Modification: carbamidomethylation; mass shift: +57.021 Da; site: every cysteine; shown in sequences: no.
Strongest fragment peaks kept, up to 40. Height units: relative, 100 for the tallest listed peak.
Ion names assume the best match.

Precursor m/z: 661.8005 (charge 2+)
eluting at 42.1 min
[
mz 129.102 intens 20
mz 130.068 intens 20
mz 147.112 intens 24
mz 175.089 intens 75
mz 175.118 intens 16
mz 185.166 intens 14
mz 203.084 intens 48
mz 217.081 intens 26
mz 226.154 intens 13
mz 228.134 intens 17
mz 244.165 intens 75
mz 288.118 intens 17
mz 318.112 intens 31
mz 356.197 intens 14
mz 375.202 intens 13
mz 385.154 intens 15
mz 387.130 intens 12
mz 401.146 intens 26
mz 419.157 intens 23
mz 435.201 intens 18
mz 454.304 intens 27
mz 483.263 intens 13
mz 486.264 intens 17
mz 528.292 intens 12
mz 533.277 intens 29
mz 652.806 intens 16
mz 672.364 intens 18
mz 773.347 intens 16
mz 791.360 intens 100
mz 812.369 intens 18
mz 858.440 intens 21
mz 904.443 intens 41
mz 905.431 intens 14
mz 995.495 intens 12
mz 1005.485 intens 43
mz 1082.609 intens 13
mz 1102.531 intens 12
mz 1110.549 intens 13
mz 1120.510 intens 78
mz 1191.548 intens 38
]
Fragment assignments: y1 +K at 147.112; y2 +P at 244.165; y3 +M at 375.202; y5 +GT at 533.277; y7 +EE at 791.360; y8 +I at 904.443; y9 +T at 1005.485; y10 +D at 1120.510; y11 +A at 1191.548; b2 +MA at 203.084; b3 +D at 318.112; b4 +T at 419.157; y1-18 at 129.102; y2-18 at 226.154; y7-18 at 773.347; b4-18 at 401.146; a2 at 175.089; parent-18^2 at 652.806; DT internal at 217.081; ADT internal at 288.118
Candidates, best first: {"MADTIEEGTMPK": 0.99}
Chemical formula: C54H91N13O21S2 | Monoisotopic mass: 1321.5894 Da | Precursor mass error: -2.2 ppm | Matched intensity: 70% | Cleavages seen: 9 of 11 | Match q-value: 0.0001 | Protein: Guanine nucleotide-binding protein G(t) subunit alpha-1 (GNAT1, P11488) | Residues: 106-117 | Taxon: Homo sapiens | Specificity: one end was not made by the enzyme | Order taken from the database: G8-T9

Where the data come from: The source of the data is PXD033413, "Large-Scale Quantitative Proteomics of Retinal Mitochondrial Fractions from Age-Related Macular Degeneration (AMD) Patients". Sample origin: Homo sapiens. Recorded for this sample: material: retinal pigment epithelium, organelle-enriched fraction; clinical group: early AMD (Minnesota Grading System stage 2). enzyme=trypsin. Acquisition was done on Orbitrap Fusion Lumos.